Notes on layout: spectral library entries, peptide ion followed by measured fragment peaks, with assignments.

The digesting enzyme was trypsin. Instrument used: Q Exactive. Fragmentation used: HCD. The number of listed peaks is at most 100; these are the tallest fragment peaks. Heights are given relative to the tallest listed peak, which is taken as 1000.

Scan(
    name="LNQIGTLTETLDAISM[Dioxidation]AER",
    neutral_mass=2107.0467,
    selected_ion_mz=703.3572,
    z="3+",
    x=[157.134, 159.076, 159.092, 170.060, 173.128, 175.119, 183.113, 185.092, 185.129, 187.072, 187.108, 187.144, 197.128, 199.180, 200.139, 201.123, 203.102, 211.108, 213.087, 214.155, 215.102, 215.139, 228.134, 229.118, 231.097, 242.150, 243.109, 245.161, 251.070, 254.150, 272.160, 272.176, 292.164, 300.156, 300.171, 304.162, 314.134, 322.107, 326.171, 328.199, 330.166, 332.145, 339.166, 355.199, 356.193, 361.183, 371.240, 372.122, 375.198, 383.191, 407.230, 412.237, 424.255, 427.220, 429.144, 429.214, 441.283, 452.249, 469.277, 484.240, 533.231, 538.229, 542.229, 545.268, 560.257, 583.320, 585.288, 609.265, 609.335, 625.261, 625.301, 627.344, 648.258, 680.362, 696.407, 698.374, 705.394, 716.383, 722.355, 722.418, 723.408, 738.345, 740.429, 795.326, 809.381, 823.467, 831.405, 844.414, 866.363, 903.459, 906.399, 924.408, 952.511, 953.503, 1035.549, 1037.490, 1053.560, 1138.541, 1154.559, 1225.596],
    y=[76, 54, 52, 59, 24, 399, 66, 56, 78, 46, 60, 162, 65, 43, 43, 67, 51, 56, 135, 45, 24, 136, 181, 124, 81, 56, 82, 41, 26, 85, 49, 50, 76, 76, 52, 87, 77, 50, 43, 24, 93, 47, 25, 35, 462, 57, 500, 129, 97, 47, 47, 24, 82, 67, 302, 81, 38, 24, 143, 40, 84, 195, 45, 24, 42, 334, 26, 69, 41, 1000, 23, 78, 66, 41, 45, 45, 60, 25, 25, 52, 46, 459, 70, 193, 417, 45, 26, 51, 308, 57, 49, 782, 48, 40, 25, 124, 43, 95, 44, 25],
    label=["AI-CO internal", "GT internal", "", "", "IS-CO internal", "y1", "IS-H2O internal", "", "AI internal", "DA internal", "", "TL-CO internal", "TL-H2O internal", "", "a2", "IS internal", "TE-CO internal", "b2-NH3", "TE-H2O internal", "QI-CO internal", "", "TL internal", "b2", "LD internal", "TE internal", "QI internal", "NQ internal", "", "SM[Dioxidation] internal", "IGT-H2O internal", "IGT internal", "", "", "LDA internal", "", "y2", "TET-H2O internal", "SM[Dioxidation]A internal", "", "a3", "TLD internal", "TET internal", "b3-NH3", "", "b3", "", "", "", "y3", "", "", "", "", "", "", "", "a4", "b4-NH3", "b4", "", "", "y4", "", "", "", "", "", "", "b6-H2O", "y5", "", "b6", "", "", "", "", "", "", "", "b7-H2O", "b7-NH3", "y6", "b7", "", "y7", "b8-H2O", "", "", "", "", "y8-H2O", "y8", "b9-H2O", "b9-NH3", "", "y9", "b10-H2O", "y10", "", ""]
)
Probability correct: 90%